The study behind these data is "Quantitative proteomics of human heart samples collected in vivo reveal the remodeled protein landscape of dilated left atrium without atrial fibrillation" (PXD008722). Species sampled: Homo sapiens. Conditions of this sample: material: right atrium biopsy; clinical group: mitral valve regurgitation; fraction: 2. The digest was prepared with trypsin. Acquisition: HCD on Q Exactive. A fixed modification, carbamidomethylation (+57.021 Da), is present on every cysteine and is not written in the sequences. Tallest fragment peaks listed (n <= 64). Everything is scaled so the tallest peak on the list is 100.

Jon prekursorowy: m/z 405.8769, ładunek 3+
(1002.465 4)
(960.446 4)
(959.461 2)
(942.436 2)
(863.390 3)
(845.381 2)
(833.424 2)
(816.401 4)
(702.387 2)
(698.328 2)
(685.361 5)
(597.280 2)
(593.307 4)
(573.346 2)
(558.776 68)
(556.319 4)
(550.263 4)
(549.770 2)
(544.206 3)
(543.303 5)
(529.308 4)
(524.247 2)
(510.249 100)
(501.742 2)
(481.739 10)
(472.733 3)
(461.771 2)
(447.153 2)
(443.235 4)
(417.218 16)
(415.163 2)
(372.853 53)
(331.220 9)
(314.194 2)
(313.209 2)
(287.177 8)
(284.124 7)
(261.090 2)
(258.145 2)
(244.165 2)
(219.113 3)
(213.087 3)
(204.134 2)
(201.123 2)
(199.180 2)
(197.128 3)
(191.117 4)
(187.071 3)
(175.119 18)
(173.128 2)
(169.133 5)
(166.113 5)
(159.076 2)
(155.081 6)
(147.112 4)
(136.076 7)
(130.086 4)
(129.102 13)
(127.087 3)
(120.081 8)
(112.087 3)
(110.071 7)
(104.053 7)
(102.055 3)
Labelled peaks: 102.055: immonium E, 104.053: immonium M, 112.087: immonium R-NH3, 127.087: int. PG-CO, 155.081: int. PG, 159.076: int. GE-CO, 166.113: y2(2+), 169.133: a2, 175.119: y1, 187.071: int. GE, 197.128: b2, 261.090: int. EM, 284.124: int. PGE, 287.177: y4(2+), 313.209: y2-H2O, 314.194: y2-NH3, 331.220: y2, 372.853: y9(3+), 415.163: int. PGEM, 417.218: y6(2+), 443.235: y3-NH3, 447.153: int. GEME, 472.733: y7-H2O(2+), 481.739: y7(2+), 501.742: y8-NH3(2+), 510.249: y8(2+), 544.206: int. PGEME, 549.770: y9-H2O(2+), 550.263: y9-NH3(2+), 556.319: y4-NH3, 558.776: y9(2+), 573.346: y4, 685.361: y5-NH3, 702.387: y5, 816.401: y6-NH3, 833.424: y6, 1002.465: y8-NH3
Assignment: VPGEMEIERR [99%]
Modifications: none; Monoisotopic mass: 1214.6078 Da; Cleavages seen: 8 of 9; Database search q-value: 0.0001; Protein's organism: Homo sapiens